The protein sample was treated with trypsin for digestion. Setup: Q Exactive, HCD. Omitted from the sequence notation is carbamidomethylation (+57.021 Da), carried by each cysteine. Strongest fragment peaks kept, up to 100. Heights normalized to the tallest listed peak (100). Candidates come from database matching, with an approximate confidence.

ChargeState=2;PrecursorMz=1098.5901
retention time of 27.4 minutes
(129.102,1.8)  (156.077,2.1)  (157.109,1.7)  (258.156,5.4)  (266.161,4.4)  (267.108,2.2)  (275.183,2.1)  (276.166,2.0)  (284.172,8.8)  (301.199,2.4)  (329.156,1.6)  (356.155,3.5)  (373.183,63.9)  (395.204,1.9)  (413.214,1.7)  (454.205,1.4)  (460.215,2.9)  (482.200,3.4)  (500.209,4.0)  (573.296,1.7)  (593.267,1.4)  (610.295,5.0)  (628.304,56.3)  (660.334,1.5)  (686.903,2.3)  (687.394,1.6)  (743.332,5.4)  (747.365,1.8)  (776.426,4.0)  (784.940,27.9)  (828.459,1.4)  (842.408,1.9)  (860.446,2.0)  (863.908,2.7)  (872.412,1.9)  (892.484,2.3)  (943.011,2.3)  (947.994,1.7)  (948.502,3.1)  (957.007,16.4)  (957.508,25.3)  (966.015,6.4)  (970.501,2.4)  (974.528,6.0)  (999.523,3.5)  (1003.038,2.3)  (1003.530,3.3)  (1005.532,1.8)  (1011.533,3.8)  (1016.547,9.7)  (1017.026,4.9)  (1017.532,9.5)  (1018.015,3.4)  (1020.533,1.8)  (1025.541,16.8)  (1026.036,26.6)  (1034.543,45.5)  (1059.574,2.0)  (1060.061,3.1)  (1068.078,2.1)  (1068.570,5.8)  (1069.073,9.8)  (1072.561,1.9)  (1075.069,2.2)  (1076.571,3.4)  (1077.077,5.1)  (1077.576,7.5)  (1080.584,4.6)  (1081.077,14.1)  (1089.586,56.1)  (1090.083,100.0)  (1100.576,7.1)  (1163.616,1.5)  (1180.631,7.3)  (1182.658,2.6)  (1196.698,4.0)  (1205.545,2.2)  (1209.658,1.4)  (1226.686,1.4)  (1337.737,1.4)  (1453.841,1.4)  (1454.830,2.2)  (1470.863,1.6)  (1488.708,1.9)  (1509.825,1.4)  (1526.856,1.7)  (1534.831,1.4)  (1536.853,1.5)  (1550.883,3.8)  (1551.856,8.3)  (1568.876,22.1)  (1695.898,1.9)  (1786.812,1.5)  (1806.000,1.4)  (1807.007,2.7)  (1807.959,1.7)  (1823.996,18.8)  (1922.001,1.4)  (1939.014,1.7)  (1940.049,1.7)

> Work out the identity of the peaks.
- 129.10: y1-H2O
- 258.16: b2
- 266.16: y2-H2O
- 267.11: int(EH)
- 284.17: y2
- 356.16: b3-NH3
- 373.18: b3
- 395.20: y3-H2O
- 413.21: y3
- 460.22: b4
- 482.20: int(SQEH)
- 573.30: b5
- 610.30: y5-H2O
- 628.30: y5
- 660.33: b6
- 743.33: y6
- 747.37: b7
- 776.43: b14-NH3++
- 784.94: b14++
- 828.46: b15++
- 842.41: y7
- 860.45: b8
- 892.48: b16++
- 947.99: b17-H2O++
- 948.50: b17-NH3++
- 957.01: b17++
- 957.51: b17++ iso1
- 970.50: y8
- 999.52: b9-NH3
- 1011.53: y18-H2O++
- 1016.55: b9
- 1017.03: b18-NH3++
- 1017.53: b18-NH3++ iso1
- 1020.53: y18++
- 1025.54: b18++
- 1026.04: b18++ iso1
- 1089.59: parent-H2O++
- 1090.08: parent-NH3++
- 1163.62: y10-NH3
- 1180.63: y10
- 1209.66: b11-NH3
- 1226.69: b11
- 1453.84: b13
- 1536.85: y13
- 1551.86: b14-NH3
- 1568.88: b14
- 1806.00: y16-H2O
- 1807.01: y16-H2O iso1
- 1824.00: y16
- 1922.00: y17-NH3
- 1939.01: y17

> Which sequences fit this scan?
RTDSLSSLRPIKVDSQEHK
Confidence: 0.99

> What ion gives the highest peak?
The signal at m/z 1090.083 is annotated parent-NH3++: the whole peptide after loss of ammonia.

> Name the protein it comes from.
Beta-crystallin B2 (CRYBB2, P43320), residues 90 to 108.

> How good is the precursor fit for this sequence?
The error is -0.1 ppm relative to the theoretical m/z of 1098.5902.